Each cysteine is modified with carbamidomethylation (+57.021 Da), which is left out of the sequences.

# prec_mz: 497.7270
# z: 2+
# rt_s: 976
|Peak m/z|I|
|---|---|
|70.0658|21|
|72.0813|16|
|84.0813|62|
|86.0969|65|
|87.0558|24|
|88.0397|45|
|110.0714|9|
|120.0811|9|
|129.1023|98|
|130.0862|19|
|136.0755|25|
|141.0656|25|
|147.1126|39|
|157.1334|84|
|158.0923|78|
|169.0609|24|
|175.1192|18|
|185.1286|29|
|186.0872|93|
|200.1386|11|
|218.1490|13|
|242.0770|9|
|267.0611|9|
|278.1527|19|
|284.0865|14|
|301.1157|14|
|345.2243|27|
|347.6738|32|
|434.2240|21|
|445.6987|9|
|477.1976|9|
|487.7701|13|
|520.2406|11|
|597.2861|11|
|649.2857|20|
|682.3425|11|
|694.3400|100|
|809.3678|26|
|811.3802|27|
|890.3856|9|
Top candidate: NADPYSEAK (confidence 99%)
Modifications: none
Chemical formula: C42H63N11O17
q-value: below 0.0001
Residues the ladder does not order: N1-A2, S6-E7
Assigned peaks: P immonium (70.07), K-NH3 immonium (84.08), a1 (87.06), D immonium (88.04), y1-H2O (129.10), y1-NH3 (130.09), Y immonium (136.08), y1 (147.11), a2 (158.09), b2-NH3 (169.06), b2 (186.09), y2-H2O (200.14), y2 (218.15), b3-NH3 (284.09), b3 (301.12), y6(2+) (347.67), y4 (434.22), int PYSE (477.20), y5 (597.29), y6 (694.34), y7 (809.37)

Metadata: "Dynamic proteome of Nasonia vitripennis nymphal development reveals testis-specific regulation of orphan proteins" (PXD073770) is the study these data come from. Sample source (organism): Nasonia vitripennis. Digestion enzyme: trypsin. Mass spectrometer used: Q Exactive HF.